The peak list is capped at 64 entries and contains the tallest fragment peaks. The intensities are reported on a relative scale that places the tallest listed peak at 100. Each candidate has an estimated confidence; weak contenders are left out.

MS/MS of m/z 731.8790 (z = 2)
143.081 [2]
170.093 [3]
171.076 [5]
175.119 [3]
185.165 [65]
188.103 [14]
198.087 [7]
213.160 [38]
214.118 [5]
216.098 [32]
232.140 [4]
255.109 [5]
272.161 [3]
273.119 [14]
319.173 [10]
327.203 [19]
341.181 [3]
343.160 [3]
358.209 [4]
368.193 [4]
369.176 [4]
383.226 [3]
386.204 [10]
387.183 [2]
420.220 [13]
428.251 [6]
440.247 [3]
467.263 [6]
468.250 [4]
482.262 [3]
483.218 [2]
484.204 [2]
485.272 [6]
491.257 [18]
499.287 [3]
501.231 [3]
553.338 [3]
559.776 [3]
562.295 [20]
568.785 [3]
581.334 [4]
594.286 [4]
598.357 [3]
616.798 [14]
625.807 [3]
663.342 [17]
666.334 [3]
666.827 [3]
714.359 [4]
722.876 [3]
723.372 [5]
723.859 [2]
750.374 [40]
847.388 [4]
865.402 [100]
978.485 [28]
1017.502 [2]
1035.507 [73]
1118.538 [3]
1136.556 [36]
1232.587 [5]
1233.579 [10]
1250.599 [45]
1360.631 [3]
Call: LVNTGIDSTAATSGR
Assignment confidence: 99%
Mods: none | Molecular formula: C59H103N19O24 | Error: +0.8 ppm | Cleavages seen: 13 of 14 | Measured neutral mass: 1461.743 Da | Order not shown by the fragments: L1-V2
Labelled peaks:
143.081 [2] = int(AA)
170.093 [3] = ?
171.076 [5] = ?
175.119 [3] = y1
185.165 [65] = a2
188.103 [14] = int(NT-CO)
198.087 [7] = int(NT-H2O)
213.160 [38] = b2
214.118 [5] = int(VN)
216.098 [32] = int(NT)
232.140 [4] = y2
255.109 [5] = int(NTG-H2O)
272.161 [3] = int(TGI)
273.119 [14] = int(NTG)
319.173 [10] = y3
327.203 [19] = b3
341.181 [3] = ?
343.160 [3] = ?
358.209 [4] = ?
368.193 [4] = ?
369.176 [4] = ?
383.226 [3] = ?
386.204 [10] = int(NTGI)
387.183 [2] = int(TGID)
420.220 [13] = y4
428.251 [6] = b4
440.247 [3] = ?
467.263 [6] = b5-H2O
468.250 [4] = b5-NH3
482.262 [3] = ?
483.218 [2] = ?
484.204 [2] = ?
485.272 [6] = b5
491.257 [18] = y5
499.287 [3] = ?
501.231 [3] = ?
553.338 [3] = ?
559.776 [3] = y12-H2O^2
562.295 [20] = y6
568.785 [3] = y12^2
581.334 [4] = b6-NH3
594.286 [4] = ?
598.357 [3] = b6
616.798 [14] = y13-H2O^2
625.807 [3] = y13^2
663.342 [17] = y7
666.334 [3] = y14-H2O^2
666.827 [3] = y14-NH3^2
714.359 [4] = ?
722.876 [3] = precursor-H2O^2
723.372 [5] = precursor-NH3^2
723.859 [2] = ?
750.374 [40] = y8
847.388 [4] = y9-H2O
865.402 [100] = y9
978.485 [28] = y10
1017.502 [2] = y11-H2O
1035.507 [73] = y11
1118.538 [3] = y12-H2O
1136.556 [36] = y12
1232.587 [5] = y13-H2O
1233.579 [10] = y13-NH3
1250.599 [45] = y13
1360.631 [3] = ?

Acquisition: The analysed material came from Photorhabdus laumondii. The protease here was trypsin. Acquisition instrument: Q Exactive.